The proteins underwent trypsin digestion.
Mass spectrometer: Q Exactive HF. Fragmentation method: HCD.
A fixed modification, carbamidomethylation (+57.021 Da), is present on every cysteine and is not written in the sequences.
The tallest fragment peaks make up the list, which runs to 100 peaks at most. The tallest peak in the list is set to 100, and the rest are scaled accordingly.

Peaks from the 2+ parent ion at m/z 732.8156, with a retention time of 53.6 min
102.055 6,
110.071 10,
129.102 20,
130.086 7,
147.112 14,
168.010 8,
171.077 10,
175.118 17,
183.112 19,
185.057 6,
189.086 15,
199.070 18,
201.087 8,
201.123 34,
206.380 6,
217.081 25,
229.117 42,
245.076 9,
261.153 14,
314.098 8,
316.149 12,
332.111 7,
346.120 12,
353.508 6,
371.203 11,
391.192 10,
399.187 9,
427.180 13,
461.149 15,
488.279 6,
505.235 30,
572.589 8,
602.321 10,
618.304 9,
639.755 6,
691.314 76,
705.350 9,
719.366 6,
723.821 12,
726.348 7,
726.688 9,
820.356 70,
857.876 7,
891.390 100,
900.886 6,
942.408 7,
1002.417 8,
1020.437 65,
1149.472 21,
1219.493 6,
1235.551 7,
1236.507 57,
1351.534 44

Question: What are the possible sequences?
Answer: IDSEEAEWNSER (0.99)

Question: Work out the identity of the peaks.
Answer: y7 891.390; y5 691.314; y6 820.356; y8 1020.437; y10 1236.507; y11 1351.534; b2 229.117; a2 201.123; y4 505.235; int SE 217.081; y9 1149.472; int SE-H2O 199.070; y1 175.118; int SE-CO 189.086; int DSEE 461.149; b4-H2O 427.180; b3 316.149; int SEE 346.120; y3 391.192; int EA 201.087; y8-H2O 1002.417; E immonium 102.055; y10-NH3 1219.493

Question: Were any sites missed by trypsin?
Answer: There are none.

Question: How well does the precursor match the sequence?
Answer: The m/z should be 732.8155 in theory, so the error is +0.1 ppm.

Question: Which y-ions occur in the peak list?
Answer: y1, y3, y4, y5, y6, y7, y8, y9, y10 and y11.